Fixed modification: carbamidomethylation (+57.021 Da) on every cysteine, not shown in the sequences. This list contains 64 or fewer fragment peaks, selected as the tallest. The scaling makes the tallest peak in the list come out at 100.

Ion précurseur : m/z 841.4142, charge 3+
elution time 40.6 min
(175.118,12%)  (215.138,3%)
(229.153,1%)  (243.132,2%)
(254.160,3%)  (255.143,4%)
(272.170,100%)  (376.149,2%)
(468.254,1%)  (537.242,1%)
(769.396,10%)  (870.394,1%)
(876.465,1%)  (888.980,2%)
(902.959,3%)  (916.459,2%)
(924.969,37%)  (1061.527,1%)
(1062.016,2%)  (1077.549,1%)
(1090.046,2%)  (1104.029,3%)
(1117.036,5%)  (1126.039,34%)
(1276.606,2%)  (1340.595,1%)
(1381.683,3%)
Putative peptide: ESADPVDRPVAWRPTPTPYDPR
Confidence: toss-up
Observed mass: 2521.221 Da
Fragment matches:
y1 175.118
y2-H2O 254.160
y2-NH3 255.143
y2 272.170
int PYD 376.149
int PVDR 468.254
y13-H2O^2+ 769.396
b8 870.394
b20-H2O^2+ 1117.036
b20^2+ 1126.039

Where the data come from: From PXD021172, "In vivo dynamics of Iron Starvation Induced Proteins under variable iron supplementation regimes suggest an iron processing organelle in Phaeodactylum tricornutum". Sample species: Phaeodactylum tricornutum. Digested with trypsin. Instrument: Q Exactive Plus.